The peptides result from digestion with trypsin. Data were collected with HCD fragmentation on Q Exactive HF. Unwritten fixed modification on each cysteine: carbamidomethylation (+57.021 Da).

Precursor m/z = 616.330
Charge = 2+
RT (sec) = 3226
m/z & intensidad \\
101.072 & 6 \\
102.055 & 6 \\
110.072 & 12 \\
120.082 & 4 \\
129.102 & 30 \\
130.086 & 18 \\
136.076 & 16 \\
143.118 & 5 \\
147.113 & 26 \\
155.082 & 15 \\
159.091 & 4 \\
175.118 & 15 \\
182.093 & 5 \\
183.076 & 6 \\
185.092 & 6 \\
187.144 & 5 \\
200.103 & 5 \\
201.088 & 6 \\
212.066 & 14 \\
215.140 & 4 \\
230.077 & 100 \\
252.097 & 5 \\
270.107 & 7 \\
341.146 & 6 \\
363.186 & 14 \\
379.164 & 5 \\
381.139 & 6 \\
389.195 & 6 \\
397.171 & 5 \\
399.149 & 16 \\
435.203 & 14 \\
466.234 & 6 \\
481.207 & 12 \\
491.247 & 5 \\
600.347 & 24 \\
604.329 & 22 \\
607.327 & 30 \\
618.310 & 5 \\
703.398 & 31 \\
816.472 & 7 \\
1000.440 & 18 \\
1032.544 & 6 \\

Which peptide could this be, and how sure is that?
QADTIVLQTDK (99%)

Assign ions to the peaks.
a1 (101.072) | y1-H2O (129.102) | y1-NH3 (130.086) | y1 (147.113) | b2-H2O (182.093) | b2-NH3 (183.076) | b2 (200.103) | y3 (363.186) | b4-NH3 (399.149) | y4 (491.247) | y5 (604.329) | precursor-H2O²⁺ (607.327) | y6 (703.398) | y7 (816.472) | y9 (1032.544)

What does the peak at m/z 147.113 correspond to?
m/z 147.113 is assigned as y1, that is, the last residue (K), charge 1+.

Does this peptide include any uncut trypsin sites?
Count: 0.